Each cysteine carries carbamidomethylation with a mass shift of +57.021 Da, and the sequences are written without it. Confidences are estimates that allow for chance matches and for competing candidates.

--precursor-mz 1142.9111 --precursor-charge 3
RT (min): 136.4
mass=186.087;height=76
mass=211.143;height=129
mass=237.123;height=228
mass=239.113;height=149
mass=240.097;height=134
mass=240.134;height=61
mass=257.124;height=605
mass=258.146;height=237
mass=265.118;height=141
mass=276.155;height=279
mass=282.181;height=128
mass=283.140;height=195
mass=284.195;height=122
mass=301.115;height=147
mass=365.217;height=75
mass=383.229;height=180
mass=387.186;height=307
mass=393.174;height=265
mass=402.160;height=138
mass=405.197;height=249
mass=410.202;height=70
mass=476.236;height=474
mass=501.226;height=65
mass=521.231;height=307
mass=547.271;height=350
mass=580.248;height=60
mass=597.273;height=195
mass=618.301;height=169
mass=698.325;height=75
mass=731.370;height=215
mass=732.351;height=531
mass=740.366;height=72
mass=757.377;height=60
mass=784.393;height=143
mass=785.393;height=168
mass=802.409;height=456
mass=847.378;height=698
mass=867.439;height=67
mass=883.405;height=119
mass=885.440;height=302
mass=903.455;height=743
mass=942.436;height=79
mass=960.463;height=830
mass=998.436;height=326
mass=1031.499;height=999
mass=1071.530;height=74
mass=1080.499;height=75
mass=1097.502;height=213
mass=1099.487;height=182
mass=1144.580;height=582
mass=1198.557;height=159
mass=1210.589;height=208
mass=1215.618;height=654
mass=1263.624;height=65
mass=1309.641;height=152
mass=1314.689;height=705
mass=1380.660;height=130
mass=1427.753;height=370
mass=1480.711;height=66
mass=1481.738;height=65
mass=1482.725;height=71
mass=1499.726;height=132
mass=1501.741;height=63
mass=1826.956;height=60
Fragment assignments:
186.087 → int. AN
211.143 → int. PL
237.123 → a2
257.124 → int. QQ
258.146 → y2-18
265.118 → b2
276.155 → y2
282.181 → int. PLA
283.140 → int. PAN
284.195 → int. IVA
301.115 → int. GQD
383.229 → int. PLAT
387.186 → y3-18
393.174 → b3
402.160 → int. TGQD
405.197 → y3
476.236 → y4
521.231 → b4
547.271 → y5
597.273 → int. PANWQ
698.325 → int. PANWQT
731.370 → b6
732.351 → y7
784.393 → b7-18
802.409 → b7
847.378 → y8
885.440 → b8-18
903.455 → b8
960.463 → y9
1031.499 → y10
1144.580 → y11
1215.618 → y12
1314.689 → y13
1499.726 → b13
1826.956 → y18
ID: TYQQPLATPANWQTGQDVIVALALDNAAAEEK (0.99)
Calculated monoisotopic mass: 3425.7103 Da
Error: +0.3 ppm
Share of listed intensity explained: 77%
Source protein: Alkyl hydroperoxide reductase C (SPO3383, Q5LN29)
Position in protein: 168-199
Stretches of unproven order: T1-Y2, P5-L6, P9-Q13, G15-I19, N26-A27, E31-K32

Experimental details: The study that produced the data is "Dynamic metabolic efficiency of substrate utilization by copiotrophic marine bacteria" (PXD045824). Species listed for the study: Alteromonas macleodii and Ruegeria pomeroyi DSS-3. Protein extracts, tryptic digest; trap and C18 Reprosil-Gold nanoLC column, 190 min formic acid/acetonitrile gradient; Orbitrap Fusion, orbitrap MS1 at 240000 resolution, data-dependent ion-trap MS/MS, label-free. Conditions of this sample: strain: DSS-3; material: cells; medium: acetate. The digest was prepared with trypsin. The peptides were measured on Orbitrap Fusion.